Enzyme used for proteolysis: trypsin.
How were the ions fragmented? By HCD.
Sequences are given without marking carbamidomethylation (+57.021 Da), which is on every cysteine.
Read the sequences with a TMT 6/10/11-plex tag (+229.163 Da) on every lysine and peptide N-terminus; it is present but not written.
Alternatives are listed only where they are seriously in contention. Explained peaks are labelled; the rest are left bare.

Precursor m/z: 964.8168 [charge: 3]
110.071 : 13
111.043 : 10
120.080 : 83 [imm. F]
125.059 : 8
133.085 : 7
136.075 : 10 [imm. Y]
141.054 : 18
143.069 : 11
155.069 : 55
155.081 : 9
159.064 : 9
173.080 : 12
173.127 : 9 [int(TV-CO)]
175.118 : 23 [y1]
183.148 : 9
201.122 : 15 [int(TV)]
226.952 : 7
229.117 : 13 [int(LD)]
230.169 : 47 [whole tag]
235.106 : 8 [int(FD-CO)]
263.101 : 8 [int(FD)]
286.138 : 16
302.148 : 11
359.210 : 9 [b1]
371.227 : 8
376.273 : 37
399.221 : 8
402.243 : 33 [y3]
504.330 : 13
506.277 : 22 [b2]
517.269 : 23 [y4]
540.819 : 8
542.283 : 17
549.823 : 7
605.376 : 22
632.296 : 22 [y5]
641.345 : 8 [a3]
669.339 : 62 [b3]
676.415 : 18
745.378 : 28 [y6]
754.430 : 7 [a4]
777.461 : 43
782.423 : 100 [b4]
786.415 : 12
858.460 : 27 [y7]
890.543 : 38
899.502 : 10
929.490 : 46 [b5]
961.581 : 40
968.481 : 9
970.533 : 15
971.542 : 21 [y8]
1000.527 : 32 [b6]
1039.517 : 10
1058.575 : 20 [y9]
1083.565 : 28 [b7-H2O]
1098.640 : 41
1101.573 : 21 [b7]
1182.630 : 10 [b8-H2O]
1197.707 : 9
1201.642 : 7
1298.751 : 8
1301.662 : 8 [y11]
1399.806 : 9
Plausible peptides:
1. EFYLFATVFDENESLLLDDNIR [high, 99%]
Modifications: only the fixed ones | Chemical formula: C130[13C]4H199N28[15N]O42 | Theoretical neutral mass: 2891.4432 Da | Error: -5.1 ppm | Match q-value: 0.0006 | Stretches of unproven order: V8-E11, N12-E13, N20-I21